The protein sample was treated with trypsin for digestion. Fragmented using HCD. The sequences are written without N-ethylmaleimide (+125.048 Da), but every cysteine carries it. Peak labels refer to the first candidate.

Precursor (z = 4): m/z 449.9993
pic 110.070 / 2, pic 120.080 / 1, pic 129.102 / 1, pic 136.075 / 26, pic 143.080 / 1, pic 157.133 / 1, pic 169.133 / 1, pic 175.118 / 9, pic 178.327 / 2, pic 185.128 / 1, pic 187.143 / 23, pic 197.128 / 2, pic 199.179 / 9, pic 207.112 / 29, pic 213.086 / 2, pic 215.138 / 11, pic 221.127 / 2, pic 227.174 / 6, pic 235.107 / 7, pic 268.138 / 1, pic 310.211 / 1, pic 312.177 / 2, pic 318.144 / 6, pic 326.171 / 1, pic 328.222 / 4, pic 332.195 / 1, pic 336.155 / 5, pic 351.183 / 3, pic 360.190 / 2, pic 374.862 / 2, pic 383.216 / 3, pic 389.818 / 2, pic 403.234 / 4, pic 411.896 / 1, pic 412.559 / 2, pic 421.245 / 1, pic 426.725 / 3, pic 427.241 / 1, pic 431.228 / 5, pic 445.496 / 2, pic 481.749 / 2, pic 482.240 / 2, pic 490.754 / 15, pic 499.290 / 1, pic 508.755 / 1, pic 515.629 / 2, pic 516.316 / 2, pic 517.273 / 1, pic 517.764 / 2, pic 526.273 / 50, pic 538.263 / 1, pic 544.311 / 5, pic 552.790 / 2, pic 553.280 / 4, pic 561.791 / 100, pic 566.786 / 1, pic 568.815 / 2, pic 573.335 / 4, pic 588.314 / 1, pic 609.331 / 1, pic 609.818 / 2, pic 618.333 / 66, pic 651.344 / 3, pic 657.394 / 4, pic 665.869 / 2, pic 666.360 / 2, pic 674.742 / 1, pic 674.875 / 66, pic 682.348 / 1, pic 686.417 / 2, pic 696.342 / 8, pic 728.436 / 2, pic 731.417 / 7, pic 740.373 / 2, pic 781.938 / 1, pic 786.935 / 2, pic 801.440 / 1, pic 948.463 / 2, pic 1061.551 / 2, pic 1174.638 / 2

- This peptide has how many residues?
  The peptide has 16 residues.

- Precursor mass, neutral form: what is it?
  With 1.00728 as the proton mass, (m/z − 1.00728) × 4 = 1795.968 Da.

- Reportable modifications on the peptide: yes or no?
  No modification to report.

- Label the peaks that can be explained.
  175.118 y1+, 312.177 y2+, 383.216 y3+, 696.342 y6+, 426.725 y7++, 490.754 y8++, 526.273 y9++, 351.183 y9+++, 561.791 y10++, 374.862 y10+++, 618.333 y11++, 412.559 y11+++, 674.875 y12++, 731.417 y13++, 781.938 y14++, 235.107 b2+, 336.155 b3+, 481.749 y8-H2O++, 482.240 y8-NH3++, 517.764 y9-NH3++, 552.790 y10-H2O++, 553.280 y10-NH3++, 609.331 y11-H2O++, 609.818 y11-NH3++, 665.869 y12-H2O++, 666.360 y12-NH3++, 318.144 b3-H2O+, 431.228 b4-H2O+, 544.311 b5-H2O+, 657.394 b6-H2O+, 728.436 b7-H2O+, 207.112 a2+, 445.496 precursor-H2O++++, 143.080 internal AA, 157.133 internal LA-CO, 185.128 internal LA, 187.143 internal TL-CO, 197.128 internal TL-H2O, 199.179 internal LL-CO, 215.138 internal TL, 227.174 internal LL, 310.211 internal TLL-H2O, 328.222 internal TLL, 427.241 internal AAQR, 110.070 Imm-H, 136.075 Imm-Y

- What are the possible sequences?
  AYTLLLAAQRPSEAHR, probability 99%

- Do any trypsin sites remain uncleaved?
  No missed sites.

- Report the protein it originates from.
  RHTO0S12e04192g1_1 (RHTO0S_12e04192g, A0A061BAM3, Rhodotorula toruloides), residues 801 to 816; the same sequence is also encoded elsewhere (other genes: 1).

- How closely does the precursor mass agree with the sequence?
  Error in ppm: -0.7 (calculated m/z 449.9996).

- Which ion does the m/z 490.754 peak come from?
  The ion y8++ accounts for m/z 490.754: the last 8 residues (QRPSEAHR), charge 2+.